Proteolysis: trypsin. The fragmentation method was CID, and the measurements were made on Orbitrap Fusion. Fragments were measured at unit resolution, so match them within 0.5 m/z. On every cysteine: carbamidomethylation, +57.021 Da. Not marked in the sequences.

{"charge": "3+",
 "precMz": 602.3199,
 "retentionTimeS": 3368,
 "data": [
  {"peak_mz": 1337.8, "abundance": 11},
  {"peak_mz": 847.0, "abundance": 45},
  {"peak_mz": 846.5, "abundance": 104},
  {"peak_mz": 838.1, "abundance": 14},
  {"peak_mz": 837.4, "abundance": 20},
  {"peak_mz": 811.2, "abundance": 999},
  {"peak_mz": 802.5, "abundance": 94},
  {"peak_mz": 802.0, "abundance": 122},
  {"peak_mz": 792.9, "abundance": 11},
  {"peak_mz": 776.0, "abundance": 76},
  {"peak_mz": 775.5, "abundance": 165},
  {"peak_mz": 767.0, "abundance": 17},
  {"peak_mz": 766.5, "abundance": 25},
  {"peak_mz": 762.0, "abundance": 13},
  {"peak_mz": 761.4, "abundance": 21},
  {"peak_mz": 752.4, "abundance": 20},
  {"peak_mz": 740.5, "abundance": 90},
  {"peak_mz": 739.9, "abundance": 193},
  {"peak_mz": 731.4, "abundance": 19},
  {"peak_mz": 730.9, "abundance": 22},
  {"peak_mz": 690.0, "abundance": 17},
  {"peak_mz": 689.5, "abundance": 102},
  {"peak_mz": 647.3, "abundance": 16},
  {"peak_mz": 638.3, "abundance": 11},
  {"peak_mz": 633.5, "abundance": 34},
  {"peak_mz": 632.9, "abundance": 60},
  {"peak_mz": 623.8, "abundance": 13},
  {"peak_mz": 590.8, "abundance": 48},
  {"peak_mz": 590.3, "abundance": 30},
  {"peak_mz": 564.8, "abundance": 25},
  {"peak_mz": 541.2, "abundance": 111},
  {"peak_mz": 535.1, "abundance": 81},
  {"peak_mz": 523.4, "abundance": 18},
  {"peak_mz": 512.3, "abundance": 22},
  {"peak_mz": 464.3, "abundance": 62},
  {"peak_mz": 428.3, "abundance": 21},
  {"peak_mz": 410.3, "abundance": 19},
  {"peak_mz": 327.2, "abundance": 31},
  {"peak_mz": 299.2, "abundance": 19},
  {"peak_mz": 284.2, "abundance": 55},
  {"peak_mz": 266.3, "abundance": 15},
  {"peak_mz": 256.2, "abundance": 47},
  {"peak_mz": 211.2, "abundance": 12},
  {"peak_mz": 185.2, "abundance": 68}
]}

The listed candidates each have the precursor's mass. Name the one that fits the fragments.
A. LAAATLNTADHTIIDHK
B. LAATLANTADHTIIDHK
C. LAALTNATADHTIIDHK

Candidate A. b and y ions with a match: 16 for A, 12 for B and 10 for C.

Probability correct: 99%
Peak labels:
811.2: y15^2
739.9: y13^2
775.5: y14^2
802.0: y15-H2O^2
541.2: y15^3
846.5: y16^2 or y7-NH3
689.5: y12^2
535.1: y15-H2O^3
185.2: b2
632.9: y11^2
284.2: y2
590.8: b12^2
256.2: b3
327.2: b4
564.8: y16^3
766.5: y14-H2O^2
512.3: y4
730.9: y13-H2O^2
428.3: b5
761.4: b15^2
752.4: b15-H2O^2